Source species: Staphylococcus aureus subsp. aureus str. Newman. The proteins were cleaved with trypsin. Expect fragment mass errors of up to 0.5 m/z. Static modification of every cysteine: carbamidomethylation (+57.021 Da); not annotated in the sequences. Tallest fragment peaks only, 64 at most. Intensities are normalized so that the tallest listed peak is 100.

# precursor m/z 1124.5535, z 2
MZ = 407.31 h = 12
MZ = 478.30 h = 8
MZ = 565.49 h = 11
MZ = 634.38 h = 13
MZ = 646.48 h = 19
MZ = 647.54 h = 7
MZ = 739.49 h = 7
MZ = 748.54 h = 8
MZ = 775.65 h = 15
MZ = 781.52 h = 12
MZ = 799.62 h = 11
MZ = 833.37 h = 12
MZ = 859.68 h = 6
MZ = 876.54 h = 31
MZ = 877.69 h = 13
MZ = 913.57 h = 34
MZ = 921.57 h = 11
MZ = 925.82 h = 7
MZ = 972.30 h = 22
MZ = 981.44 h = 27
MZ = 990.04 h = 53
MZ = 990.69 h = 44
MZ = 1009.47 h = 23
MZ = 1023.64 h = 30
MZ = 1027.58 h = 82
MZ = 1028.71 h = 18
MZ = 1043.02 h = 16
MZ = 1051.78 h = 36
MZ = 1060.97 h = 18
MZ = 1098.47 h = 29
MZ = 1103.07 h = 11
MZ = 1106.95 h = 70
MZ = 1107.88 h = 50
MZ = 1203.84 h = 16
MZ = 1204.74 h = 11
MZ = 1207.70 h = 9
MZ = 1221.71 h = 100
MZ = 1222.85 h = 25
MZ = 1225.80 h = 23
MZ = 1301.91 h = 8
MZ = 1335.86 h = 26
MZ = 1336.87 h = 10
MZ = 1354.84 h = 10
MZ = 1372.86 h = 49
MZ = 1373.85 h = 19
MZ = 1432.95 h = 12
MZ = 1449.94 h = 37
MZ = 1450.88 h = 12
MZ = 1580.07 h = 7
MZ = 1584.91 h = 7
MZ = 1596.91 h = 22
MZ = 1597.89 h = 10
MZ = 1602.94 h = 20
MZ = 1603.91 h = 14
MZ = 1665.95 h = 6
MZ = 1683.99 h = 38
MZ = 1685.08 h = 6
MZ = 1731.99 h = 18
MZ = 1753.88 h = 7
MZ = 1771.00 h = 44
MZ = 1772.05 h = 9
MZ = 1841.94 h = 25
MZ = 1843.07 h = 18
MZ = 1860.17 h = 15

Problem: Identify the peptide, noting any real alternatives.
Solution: IGVHASSFNNPTFTEEQNKK
Confidence in the match: 0.99

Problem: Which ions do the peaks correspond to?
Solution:
y(5) 646.48
y(6) 775.65
y(7) 876.54
y(8) 1023.64
y(10) 1221.71
y(11) 1335.86
y(12) 1449.94
y(13) 1596.91
y(14) 1683.99
y(15) 1771.00
y(17)^2 990.04
b(4) 407.31
b(5) 478.30
b(6) 565.49
b(8) 799.62
b(9) 913.57
b(10) 1027.58
b(12) 1225.80
b(13) 1372.86
b(15) 1602.94
b(16) 1731.99
b(17) 1860.17
b(19)^2 1051.78
y(7)-NH3 859.68
y(13)-NH3 1580.07
y(14)-H2O 1665.95
y(15)-NH3 1753.88
b(7)-H2O 634.38
b(8)-H2O 781.52
b(10)-H2O 1009.47
b(12)-H2O 1207.70
b(13)-H2O 1354.84
b(15)-H2O 1584.91
y(16)^2 or b(17)-H2O^2 921.57
y(16) or b(17)-H2O 1841.94
y(5) 13C 647.54
y(7) 13C 877.69
b(10) 13C 1028.71
y(10) 13C 1222.85
y(11) 13C 1336.87
b(13) 13C 1373.85
y(12) 13C 1450.88
y(13) 13C 1597.89
b(15) 13C 1603.91
y(14) 13C 1685.08
y(15) 13C 1772.05

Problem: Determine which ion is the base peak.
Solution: The signal at m/z 1221.71 corresponds to y(10), namely the last 10 residues (PTFTEEQNKK), charge 1+.